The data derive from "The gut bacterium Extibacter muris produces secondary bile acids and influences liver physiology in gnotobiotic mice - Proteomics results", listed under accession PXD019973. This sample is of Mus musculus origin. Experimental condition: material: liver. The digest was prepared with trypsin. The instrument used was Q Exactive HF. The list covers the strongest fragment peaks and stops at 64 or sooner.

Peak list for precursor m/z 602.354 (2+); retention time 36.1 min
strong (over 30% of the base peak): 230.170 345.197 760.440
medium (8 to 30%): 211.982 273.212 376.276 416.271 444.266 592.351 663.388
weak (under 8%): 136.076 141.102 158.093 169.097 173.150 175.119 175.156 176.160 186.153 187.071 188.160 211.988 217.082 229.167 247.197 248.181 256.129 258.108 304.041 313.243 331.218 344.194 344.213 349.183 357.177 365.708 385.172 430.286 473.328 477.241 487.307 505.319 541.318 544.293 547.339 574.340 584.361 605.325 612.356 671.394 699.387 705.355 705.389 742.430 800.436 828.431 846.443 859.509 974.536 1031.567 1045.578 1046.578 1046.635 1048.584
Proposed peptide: [+229.1629]-DVPASEK[+229.1629]
Est. probability: 99%
Not ruled out: none in contention
Chemical formula: C47[13C]8H92N10[15N]2O17
Intensity explained: 75%
Bond coverage: 6 of 6
Observed mass: 1202.693 Da
Identified fragments: {"376.276": "y1 +K[+229.1629]", "505.319": "y2 +E", "592.351": "y3 +S", "663.388": "y4 +A", "760.440": "y5 +P", "859.509": "y6 +V", "345.197": "b1 +[+229.1629]-D", "444.266": "b2 +V", "541.318": "b3 +P", "612.356": "b4 +A", "699.387": "b5 +S", "828.431": "b6 +E", "487.307": "y2-H2O", "574.340": "y3-H2O", "742.430": "y5-H2O", "416.271": "a2", "584.361": "a4", "671.394": "a5", "800.436": "a6", "141.102": "int(PA-CO)", "169.097": "int(PA)", "217.082": "int(SE)", "256.129": "int(PAS)", "385.172": "int(PASE)", "230.170": "whole tag"}